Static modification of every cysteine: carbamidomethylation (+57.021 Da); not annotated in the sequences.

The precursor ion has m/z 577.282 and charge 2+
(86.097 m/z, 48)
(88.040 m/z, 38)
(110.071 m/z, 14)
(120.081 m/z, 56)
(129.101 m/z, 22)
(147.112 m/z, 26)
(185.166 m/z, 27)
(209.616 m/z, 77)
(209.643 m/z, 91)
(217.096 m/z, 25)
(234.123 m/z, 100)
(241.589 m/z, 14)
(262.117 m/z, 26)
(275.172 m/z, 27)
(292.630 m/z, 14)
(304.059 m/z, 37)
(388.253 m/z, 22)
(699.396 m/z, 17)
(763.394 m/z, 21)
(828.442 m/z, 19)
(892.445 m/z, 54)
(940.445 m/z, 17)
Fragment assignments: y1 147.112, y2 275.172, y3 388.253, y6 763.394, y7 892.445, b2 262.117, y1-H2O 129.101, y6-CH4SO 699.396, y7-CH4SO 828.442, a2 234.123, immonium L/I 86.097, immonium F 120.081
What it could be:
* NFEEM(+15.99)VIQK, confident, 99%
PTMs: oxidation on M5
Chemical formula: C50H80N12O17S
Backbone bonds with an ion: 5 of 8
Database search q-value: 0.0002
Protein's organism: Toxoplasma gondii
Observed mass: 1152.549 Da

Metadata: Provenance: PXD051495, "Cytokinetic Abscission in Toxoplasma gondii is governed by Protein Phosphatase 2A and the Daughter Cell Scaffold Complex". The biological source of the sample is Toxoplasma gondii. The study characterizes a predicted protein phosphatase 2A complex (PP2A-2) and Daughter Cell Scaffold proteins needed for cytokinetic abscission in Toxoplasma gondii tachyzoites. Co-immunoprecipitation of epitope-tagged PP2A-A2 (myc) and PP2A-C2 (Ty) from conditional knockdown strains, with the parental DiCre strain as control, was analysed by mass spectrometry to find interacting partners, in one biological replicate; the soluble input fraction was also analysed. The sample was digested using trypsin. Instrument = Q Exactive HF.